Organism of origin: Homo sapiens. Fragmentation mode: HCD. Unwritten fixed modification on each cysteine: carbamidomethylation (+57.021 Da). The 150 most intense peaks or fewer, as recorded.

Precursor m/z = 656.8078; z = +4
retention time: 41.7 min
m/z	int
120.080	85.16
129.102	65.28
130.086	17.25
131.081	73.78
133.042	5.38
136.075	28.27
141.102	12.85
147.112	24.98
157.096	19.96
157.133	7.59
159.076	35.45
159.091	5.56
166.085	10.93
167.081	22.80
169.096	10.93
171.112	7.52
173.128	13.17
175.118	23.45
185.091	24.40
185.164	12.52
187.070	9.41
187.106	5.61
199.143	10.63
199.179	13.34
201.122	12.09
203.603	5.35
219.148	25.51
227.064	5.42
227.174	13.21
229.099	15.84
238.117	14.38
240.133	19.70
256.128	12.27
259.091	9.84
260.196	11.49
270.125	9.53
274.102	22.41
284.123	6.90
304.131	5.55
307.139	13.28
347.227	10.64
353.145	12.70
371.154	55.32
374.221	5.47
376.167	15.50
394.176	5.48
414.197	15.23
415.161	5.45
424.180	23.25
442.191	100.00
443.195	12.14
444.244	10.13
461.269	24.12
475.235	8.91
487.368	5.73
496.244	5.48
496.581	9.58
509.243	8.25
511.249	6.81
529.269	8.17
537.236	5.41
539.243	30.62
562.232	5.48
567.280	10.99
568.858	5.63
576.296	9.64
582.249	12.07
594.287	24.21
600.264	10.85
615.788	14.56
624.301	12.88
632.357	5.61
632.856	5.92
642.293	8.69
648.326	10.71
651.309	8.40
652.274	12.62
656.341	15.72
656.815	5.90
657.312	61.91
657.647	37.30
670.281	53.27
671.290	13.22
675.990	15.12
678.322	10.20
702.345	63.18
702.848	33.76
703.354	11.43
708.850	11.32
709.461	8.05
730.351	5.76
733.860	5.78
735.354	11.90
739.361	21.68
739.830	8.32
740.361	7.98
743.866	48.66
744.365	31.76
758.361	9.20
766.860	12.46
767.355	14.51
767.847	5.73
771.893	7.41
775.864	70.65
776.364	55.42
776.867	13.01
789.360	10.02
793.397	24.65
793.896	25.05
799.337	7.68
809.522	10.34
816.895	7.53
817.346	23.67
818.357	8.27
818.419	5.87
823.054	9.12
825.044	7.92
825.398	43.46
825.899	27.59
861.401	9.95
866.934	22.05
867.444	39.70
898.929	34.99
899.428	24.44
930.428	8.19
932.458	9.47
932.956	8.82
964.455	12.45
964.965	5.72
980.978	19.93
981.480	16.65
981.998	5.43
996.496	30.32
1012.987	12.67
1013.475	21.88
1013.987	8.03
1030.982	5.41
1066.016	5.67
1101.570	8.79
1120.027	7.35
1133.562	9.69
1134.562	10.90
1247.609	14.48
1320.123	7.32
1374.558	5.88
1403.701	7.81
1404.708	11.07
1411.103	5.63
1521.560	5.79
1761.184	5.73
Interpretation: SAPSADAPMFVM(ox)GVNHEKYDNSLK (99%)
Modified residues: oxidation on M12; Calculated monoisotopic mass: 2623.2047 Da; Matched intensity: 62%; Cleavages seen: 18 of 23; From protein: Glyceraldehyde-3-phosphate dehydrogenase (GAPDH, P04406)
Fragment ions: y1 at 147.11, y2 at 260.20, y3 at 347.23, y4 at 461.27, y5 at 576.30, y6 at 739.36, y8 at 996.50, y9 at 1133.56, y9^2 at 567.28, y10^2 at 624.30, y12^2 at 702.35, y13^2 at 775.86, y14^2 at 825.40, y15^2 at 898.93, y16^2 at 964.46, b2 at 159.08, b3 at 256.13, b5 at 414.20, b7 at 600.26, y1-H2O at 129.10, y1-NH3 at 130.09, y4-NH3 at 444.24, y10-NH3^2 at 615.79, y13-CH4SO^2 at 743.87, y13-H2O^2 at 766.86, y13-NH3^2 at 767.36, y14-CH4SO^2 at 793.40, y15-CH4SO^2 at 866.93, y16-CH4SO^2 at 932.46, b3-H2O at 238.12, b7-H2O at 582.25, a2 at 131.08, int(AP-CO) at 141.10, int(GV) at 157.10, int(PS-H2O) at 167.08, int(AP) at 169.10, int(SL-CO) at 173.13, int(PS) at 185.09, int(AD) at 187.07, int(SL) at 201.12, int(PM) at 229.10, int(SAD) at 274.10, int(DAP) at 284.12, int(VM(ox)G) at 304.13, int(PSAD) at 371.15, int(PMF) at 376.17, int(FVM(ox)) at 394.18, int(DAPM) at 415.16, int(PSADA) at 442.19, int(PMFV) at 475.24, int(NHEK) at 509.24, int(PSADAP) at 539.24, imm. F at 120.08, imm. Y at 136.08, int(PSADA) iso1 at 443.20, y12^2 iso1 at 702.85, y12^2 iso2 at 703.35, y6 iso1 at 740.36, y13-CH4SO^2 iso1 at 744.37, y13^2 iso1 at 776.36, y13^2 iso2 at 776.87, y14-CH4SO^2 iso1 at 793.90, y14^2 iso1 at 825.90, y15^2 iso1 at 899.43, y16-CH4SO^2 iso1 at 932.96, y16^2 iso1 at 964.97, y9 iso1 at 1134.56